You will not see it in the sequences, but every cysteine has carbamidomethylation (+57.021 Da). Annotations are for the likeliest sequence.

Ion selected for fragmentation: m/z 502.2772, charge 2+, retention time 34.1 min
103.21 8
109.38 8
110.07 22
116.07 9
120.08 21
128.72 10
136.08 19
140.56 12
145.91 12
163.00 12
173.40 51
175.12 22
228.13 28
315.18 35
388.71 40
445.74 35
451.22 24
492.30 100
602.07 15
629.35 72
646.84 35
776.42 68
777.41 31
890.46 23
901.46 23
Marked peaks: 175.12 (y1 +R); 492.30 (y4 +GFL); 629.35 (y5 +H); 315.18 (y5++); 776.42 (y6 +F); 388.71 (y6++); 890.46 (y7 +N); 445.74 (y7++); 228.13 (b2 +LN); 110.07 (imm H); 120.08 (imm F)
Best hit: LNFHGFLR [confident]
Chemical formula: C48H70N14O10 | Calculated monoisotopic mass: 1002.5399 Da | Error: -0.1 ppm | Backbone bonds with an ion: 5 of 7 | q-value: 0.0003 | Protein's organism: Ferrimicrobium acidiphilum | Precursor neutral mass: 1002.540 Da | Order not shown by the fragments: G5-L7

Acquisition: In terms of species, the sample is from Ferrimicrobium acidiphilum DSM 19497. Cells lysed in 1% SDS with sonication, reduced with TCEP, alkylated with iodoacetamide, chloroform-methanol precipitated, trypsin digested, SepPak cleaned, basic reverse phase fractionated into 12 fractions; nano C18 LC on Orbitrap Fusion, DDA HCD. The sample: strain: DSM 19497; material: cells. Protease for the digest: trypsin. Tandem mass spectra were obtained on Orbitrap Fusion by means of HCD fragmentation.